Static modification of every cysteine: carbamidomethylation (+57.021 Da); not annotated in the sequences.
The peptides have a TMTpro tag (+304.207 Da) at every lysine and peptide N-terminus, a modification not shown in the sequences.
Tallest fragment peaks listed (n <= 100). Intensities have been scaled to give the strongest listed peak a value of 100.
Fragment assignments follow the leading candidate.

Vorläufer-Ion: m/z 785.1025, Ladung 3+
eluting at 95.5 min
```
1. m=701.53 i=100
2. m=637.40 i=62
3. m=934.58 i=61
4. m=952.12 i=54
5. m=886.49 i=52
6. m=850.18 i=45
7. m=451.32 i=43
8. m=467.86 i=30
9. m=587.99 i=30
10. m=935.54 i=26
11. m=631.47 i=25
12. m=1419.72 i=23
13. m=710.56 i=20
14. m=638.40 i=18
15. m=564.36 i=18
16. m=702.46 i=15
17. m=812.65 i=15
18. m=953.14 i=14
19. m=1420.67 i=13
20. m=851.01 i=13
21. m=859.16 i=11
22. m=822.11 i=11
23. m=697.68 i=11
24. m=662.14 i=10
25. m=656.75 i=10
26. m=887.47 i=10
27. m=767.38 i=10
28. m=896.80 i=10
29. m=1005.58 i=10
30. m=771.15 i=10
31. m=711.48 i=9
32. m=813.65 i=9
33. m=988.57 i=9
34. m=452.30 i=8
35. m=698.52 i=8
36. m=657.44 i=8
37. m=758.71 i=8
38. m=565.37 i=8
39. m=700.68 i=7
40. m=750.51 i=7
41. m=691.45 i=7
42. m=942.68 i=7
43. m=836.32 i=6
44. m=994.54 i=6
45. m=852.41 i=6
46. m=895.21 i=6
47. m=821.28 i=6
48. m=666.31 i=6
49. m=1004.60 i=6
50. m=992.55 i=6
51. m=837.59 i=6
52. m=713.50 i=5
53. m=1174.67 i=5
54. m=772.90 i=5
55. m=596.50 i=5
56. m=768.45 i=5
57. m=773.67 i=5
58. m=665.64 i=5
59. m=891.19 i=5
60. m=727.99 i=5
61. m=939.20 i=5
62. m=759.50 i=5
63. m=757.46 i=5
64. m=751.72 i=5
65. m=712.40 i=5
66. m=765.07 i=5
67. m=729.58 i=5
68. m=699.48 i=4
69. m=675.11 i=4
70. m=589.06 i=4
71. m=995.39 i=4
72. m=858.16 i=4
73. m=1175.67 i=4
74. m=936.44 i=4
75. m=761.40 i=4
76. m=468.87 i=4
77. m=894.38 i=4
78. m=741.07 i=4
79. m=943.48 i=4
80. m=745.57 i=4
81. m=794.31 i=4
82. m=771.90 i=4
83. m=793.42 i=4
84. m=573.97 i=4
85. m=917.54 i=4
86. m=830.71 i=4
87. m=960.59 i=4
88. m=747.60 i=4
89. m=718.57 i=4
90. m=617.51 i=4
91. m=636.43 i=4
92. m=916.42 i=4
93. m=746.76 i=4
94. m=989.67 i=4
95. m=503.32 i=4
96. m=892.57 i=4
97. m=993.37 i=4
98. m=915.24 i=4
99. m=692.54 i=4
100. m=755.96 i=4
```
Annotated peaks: y1 at 451.32 | y1 13C at 452.30 | y5^2+ at 467.86 | b7^2+ at 587.99 | b8^2+ at 631.47 | y2 at 637.40 | y2 13C at 638.40 | b3 at 691.45 | b3 13C at 692.54 | b10-18^2+ at 701.53 | b10^2+ at 710.56 | y3 at 750.51 | y4 at 837.59 | b13-18^2+ at 850.18 | b13^2+ at 859.16 | y5 at 934.58 | y5 13C at 935.54 | b14^2+ at 952.12 | b6 at 988.57 | b6 13C at 989.67 | y6 at 1005.58 | b7 at 1174.67 | b7 13C at 1175.67 | b10 at 1419.72 | b10 13C at 1420.67
Top hit: LCLPEAWSSAPSLWK
Chance of being right: 99%
Competing matches: -
PTMs: only the fixed ones; Formula: C97[13C]14H171N21[15N]4O28S; Calculated monoisotopic mass: 2352.2797 Da; Mass error: +2.5 ppm; Bond coverage: 10 of 14; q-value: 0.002; Protein's organism: Homo sapiens; Neutral mass: 2352.286 Da

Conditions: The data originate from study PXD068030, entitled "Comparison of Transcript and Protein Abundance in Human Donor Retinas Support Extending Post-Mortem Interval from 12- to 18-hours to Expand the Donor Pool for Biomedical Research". The sample analysed here came from Homo sapiens. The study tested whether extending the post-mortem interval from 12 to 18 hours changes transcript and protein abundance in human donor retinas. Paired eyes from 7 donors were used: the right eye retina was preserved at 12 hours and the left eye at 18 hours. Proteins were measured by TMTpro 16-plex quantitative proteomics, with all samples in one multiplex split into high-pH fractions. Proteins were subjected to digestion with trypsin. For these measurements the instrument was Orbitrap Eclipse and fragmentation was done by CID. Fragments were measured at unit resolution, so match them within 0.5 m/z.